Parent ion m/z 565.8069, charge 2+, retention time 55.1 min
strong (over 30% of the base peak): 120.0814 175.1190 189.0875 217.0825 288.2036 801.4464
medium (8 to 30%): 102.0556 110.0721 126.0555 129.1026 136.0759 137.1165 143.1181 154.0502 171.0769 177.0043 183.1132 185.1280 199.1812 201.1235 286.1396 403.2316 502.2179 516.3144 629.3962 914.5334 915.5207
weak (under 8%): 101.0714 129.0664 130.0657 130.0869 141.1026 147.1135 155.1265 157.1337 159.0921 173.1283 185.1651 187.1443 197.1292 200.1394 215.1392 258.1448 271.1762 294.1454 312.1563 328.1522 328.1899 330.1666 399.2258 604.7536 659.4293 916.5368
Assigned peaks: 175.1190 y1 +R, 288.2036 y2 +I, 403.2316 y3 +D, 516.3144 y4 +L, 629.3962 y5 +L, 801.4464 y6 +D[Carbamidomethyl], 914.5334 y7 +I, 217.0825 b2 +SE, 330.1666 b3 +I, 502.2179 b4 +D[Carbamidomethyl], 271.1762 y2-NH3, 312.1563 b3-H2O, 189.0875 a2, 258.1448 int ID[Carbamidomethyl]-CO, 286.1396 int ID[Carbamidomethyl], 399.2258 int ID[Carbamidomethyl]L, 102.0556 imm. E
Putative peptide: SEID[Carbamidomethyl]LLDIR
Assignment confidence: 90%
Close rivals: none in contention
Precursor error: +1.2 ppm
Bond coverage: 7 of 8
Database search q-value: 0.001
Protein: Annexin A3 (ANXA3, P12429)
Order not shown by the fragments: S1-E2

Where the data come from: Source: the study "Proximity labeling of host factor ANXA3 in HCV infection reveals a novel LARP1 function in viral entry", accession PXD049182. Proteins were subjected to digestion with trypsin. Acquisition: HCD on Q Exactive.